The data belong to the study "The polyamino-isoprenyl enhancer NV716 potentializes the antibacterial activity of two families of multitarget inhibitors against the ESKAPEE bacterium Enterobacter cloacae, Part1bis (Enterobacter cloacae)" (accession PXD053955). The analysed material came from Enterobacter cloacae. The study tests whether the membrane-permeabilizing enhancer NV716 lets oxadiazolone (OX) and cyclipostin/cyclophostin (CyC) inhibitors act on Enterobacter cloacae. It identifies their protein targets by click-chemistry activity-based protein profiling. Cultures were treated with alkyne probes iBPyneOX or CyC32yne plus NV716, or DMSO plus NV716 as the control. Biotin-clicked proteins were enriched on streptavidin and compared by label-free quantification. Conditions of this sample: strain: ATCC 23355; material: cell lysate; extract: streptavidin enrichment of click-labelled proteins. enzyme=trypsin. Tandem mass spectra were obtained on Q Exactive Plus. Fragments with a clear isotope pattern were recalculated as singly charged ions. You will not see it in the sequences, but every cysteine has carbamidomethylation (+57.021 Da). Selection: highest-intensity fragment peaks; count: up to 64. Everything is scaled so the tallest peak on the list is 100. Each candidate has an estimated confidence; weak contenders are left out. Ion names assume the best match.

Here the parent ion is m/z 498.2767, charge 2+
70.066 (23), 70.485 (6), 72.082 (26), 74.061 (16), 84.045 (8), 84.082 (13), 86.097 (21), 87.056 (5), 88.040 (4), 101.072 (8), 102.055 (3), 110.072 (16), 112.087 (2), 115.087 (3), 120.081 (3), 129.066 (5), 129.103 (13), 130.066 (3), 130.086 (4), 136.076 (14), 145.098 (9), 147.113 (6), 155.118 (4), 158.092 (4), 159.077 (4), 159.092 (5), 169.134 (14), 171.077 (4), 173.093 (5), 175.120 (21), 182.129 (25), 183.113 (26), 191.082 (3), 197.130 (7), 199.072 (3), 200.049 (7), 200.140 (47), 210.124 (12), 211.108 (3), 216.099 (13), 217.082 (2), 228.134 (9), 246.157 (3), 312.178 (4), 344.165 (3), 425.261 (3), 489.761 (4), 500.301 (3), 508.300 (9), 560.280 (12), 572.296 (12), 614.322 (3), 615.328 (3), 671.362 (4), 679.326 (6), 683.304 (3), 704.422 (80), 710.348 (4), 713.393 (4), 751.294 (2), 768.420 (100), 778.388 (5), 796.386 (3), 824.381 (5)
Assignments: 70.066 (immonium P); 72.082 (immonium V); 84.045 (immonium Q-NH3); 86.097 (immonium L/I); 101.072 (a1); 110.072 (immonium H); 112.087 (immonium R-NH3); 158.092 (y1-NH3); 169.134 (int VP-CO); 175.120 (y1); 197.130 (int VP); 200.140 (a2); 210.124 (b2-H2O); 211.108 (b2-NH3); 228.134 (b2); 312.178 (y2); 344.165 (int PVM(ox)); 425.261 (y3); 489.761 (p-NH3++); 508.300 (y4-CH4SO); 572.296 (y4); 671.362 (y5); 704.422 (y6-CH4SO); 768.420 (y6)
Possible sequences:
#1 QVPVM(ox)IHR: 0.99
Mods: oxidation on M5 | Molecular formula: C43H74N14O11S | Theoretical neutral mass: 994.5382 Da | Error: +0.6 ppm | Matched intensity: 62% | Bonds covered: 6 of 7 | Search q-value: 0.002 | Neutral mass: 994.539 Da